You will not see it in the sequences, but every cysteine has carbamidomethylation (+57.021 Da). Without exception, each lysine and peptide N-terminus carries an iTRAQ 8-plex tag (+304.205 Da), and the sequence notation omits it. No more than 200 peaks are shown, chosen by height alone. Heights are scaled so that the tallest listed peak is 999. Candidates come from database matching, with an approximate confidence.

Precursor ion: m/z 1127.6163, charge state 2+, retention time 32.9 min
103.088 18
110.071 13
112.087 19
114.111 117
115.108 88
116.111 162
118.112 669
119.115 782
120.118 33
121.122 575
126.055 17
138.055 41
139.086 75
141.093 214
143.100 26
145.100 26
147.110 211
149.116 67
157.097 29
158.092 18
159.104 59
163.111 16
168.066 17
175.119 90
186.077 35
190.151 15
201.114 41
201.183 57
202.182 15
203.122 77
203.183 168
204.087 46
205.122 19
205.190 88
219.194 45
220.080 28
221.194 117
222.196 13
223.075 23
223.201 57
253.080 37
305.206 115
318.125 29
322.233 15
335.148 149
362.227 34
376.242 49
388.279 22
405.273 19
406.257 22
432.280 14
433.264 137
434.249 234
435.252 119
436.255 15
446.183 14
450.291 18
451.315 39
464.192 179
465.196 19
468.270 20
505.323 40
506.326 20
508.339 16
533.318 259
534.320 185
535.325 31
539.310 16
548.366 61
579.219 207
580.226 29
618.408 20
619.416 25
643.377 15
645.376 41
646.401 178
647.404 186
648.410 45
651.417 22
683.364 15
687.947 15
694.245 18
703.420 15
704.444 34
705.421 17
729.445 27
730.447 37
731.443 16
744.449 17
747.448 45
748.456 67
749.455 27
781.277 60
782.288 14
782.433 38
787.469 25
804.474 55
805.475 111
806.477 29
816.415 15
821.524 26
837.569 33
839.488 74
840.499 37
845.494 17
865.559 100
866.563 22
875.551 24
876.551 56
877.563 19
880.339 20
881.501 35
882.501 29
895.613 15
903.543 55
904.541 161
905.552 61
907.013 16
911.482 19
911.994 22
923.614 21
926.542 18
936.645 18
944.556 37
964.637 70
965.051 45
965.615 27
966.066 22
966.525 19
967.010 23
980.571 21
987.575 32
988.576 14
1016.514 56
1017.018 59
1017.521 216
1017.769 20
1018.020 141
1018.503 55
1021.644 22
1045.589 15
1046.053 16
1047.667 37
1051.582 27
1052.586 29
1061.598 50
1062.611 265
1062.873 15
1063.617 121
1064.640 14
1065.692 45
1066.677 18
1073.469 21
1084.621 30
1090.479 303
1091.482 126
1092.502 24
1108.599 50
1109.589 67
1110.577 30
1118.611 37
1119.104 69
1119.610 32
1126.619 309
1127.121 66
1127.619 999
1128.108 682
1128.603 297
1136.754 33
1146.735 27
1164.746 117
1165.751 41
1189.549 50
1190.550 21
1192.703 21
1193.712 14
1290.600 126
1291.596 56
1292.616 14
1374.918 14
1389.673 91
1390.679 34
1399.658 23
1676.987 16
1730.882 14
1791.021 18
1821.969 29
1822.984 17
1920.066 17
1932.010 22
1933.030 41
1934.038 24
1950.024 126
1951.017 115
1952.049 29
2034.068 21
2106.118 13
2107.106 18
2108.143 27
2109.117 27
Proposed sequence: QKVTVPIVSDDECR - firm, 99%
Modifications: only the fixed ones | Molecular formula: C82[13C]14H164N26[15N]2O31S | Theoretical neutral mass: 2253.2248 Da | Precursor mass error: -3.0 ppm | Backbone bonds with an ion: 12 of 13 | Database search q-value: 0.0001 | Residues whose order the peaks leave open: P6-I7
Ion assignments: 1127.619: parent^2+; 119.115: reporter ion; 118.112: reporter ion; 121.122: reporter ion; 1090.479: y9; 579.219: y4; 464.192: y3; 116.111: reporter ion; 335.148: y2; 433.264: b1; 1091.482: y9 M+1; 1290.600: y11; 114.111: reporter ion; 1164.746: b5; 865.559: b2; 1389.673: y12; 175.119: y1; 115.108: reporter ion; 964.637: b3; 1119.104: parent-NH3^2+; 781.277: y6; 1291.596: y11 M+1; 1189.549: y10; 1065.692: b4; 1165.751: b5 M+1; 1118.611: parent-H2O^2+; 1047.667: b4-H2O; 1390.679: y12 M+1; 120.118: reporter ion; 837.569: a2; 1136.754: a5; 1119.610: parent-NH3^2+ M+1; 1821.969: y13; 318.125: y2-NH3; 580.226: y4 M+1; 1146.735: b5-H2O; 866.563: b2 M+1; 1190.550: y10 M+1; 1073.469: y9-NH3; 880.339: y7; 405.273: a1; 911.482: y13^2+; 465.196: y3 M+1; 112.087: imm. R-NH3; 158.092: y1-NH3; 936.645: a3; 694.245: y5; 1791.021: b11; 1920.066: b12; 1822.984: y13 M+1; 687.947: b7^2+; 446.183: y3-H2O

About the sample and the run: Species sampled: Penaeus vannamei. Enzyme: trypsin. The experiment used Q Exactive HF as its mass spectrometer.